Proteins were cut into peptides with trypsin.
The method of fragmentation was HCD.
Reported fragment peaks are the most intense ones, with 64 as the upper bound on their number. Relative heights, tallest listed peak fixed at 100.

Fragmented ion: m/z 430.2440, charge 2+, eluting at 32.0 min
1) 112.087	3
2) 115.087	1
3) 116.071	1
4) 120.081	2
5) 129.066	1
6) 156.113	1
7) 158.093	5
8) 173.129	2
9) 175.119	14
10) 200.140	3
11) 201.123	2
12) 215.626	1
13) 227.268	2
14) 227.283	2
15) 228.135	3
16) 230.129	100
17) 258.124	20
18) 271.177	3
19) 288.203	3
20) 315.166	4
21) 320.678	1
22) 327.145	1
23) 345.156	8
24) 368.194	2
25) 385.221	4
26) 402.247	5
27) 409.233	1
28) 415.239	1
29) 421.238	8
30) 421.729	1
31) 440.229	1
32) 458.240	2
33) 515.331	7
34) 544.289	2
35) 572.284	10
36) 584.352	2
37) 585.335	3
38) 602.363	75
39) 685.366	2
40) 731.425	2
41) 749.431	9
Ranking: none found
Observed mass: 858.473 Da